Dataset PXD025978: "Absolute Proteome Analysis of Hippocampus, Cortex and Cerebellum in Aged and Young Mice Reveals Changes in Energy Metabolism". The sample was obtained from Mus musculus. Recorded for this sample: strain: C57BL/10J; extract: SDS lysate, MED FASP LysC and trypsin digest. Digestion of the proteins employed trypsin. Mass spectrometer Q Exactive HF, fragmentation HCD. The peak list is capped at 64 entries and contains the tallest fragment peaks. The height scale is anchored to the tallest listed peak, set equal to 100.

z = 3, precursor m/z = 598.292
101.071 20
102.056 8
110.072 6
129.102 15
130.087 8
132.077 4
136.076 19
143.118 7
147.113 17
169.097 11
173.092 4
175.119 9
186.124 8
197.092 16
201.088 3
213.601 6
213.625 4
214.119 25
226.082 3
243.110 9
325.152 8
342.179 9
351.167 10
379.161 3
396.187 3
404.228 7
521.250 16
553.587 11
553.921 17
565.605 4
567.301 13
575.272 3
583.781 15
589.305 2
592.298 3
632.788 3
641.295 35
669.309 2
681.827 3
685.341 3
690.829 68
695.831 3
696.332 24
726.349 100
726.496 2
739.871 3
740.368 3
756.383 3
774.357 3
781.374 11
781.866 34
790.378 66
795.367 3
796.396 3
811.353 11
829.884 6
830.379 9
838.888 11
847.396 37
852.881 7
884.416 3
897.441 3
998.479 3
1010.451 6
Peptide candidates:
1) VNQAVDRAQDEYTQR | high
Mods: none | Chemical formula: C73H117N25O28 | Bond coverage: 11 of 14 | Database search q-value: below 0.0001 | Protein: Synaptic vesicle glycoprotein 2C (Sv2c, Q69ZS6) | Residues: 30-44 | Organism: Mus musculus
What each peak is: imm. Q at 101.071 | imm. E at 102.056 | imm. Y at 136.076 | y1 at 175.119 | a2 at 186.124 | b2-NH3 at 197.092 | b2 at 214.119 | int(NQ) at 243.110 | b3-NH3 at 325.152 | b3 at 342.179 | b4-NH3 at 396.187 | y3 at 404.228 | y9-NH3²⁺ at 575.272 | y9²⁺ at 583.781 | y10-NH3²⁺ at 632.788 | y10²⁺ at 641.295 | y11-H2O²⁺ at 681.827 | y11²⁺ at 690.829 | y5 at 696.332 | y12²⁺ at 726.349 | y13-H2O²⁺ at 781.374 | y13-NH3²⁺ at 781.866 | y13²⁺ at 790.378 | y6 at 811.353 | y14-NH3²⁺ at 838.888 | y14²⁺ at 847.396 | y8 at 1010.451